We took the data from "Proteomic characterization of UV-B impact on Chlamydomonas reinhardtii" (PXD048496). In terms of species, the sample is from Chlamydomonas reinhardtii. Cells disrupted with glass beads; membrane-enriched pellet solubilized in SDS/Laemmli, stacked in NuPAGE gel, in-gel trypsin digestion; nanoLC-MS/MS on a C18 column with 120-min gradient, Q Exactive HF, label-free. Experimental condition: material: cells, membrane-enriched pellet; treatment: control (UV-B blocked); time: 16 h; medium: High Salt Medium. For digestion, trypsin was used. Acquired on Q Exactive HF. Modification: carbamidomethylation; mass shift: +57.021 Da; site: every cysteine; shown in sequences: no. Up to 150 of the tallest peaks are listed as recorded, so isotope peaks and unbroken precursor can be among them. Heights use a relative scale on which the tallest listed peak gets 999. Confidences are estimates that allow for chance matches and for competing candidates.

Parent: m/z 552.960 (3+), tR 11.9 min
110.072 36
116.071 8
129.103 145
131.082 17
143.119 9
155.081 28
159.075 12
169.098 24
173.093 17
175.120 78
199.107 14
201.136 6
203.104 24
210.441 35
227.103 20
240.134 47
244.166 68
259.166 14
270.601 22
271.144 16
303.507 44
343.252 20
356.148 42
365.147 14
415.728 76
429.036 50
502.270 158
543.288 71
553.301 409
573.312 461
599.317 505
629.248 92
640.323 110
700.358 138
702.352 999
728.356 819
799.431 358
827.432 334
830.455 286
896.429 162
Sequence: RVEVDEVKEANAAAR, confident, 99%
Mods: none
Formula: C68H117N23O25
Monoisotopic mass: 1655.8591 Da
Intensity explained: 70%
Organism: Chlamydomonas reinhardtii
Observed mass: 1655.858 Da
Order not fixed by the main ion series: R1-D5, N11-A14
Annotated peaks:
175.12 y1
415.73 y8^2
502.27 y5
573.31 y6
599.32 b5
702.35 y7
728.36 b6
799.43 a7
827.43 b7
830.46 y8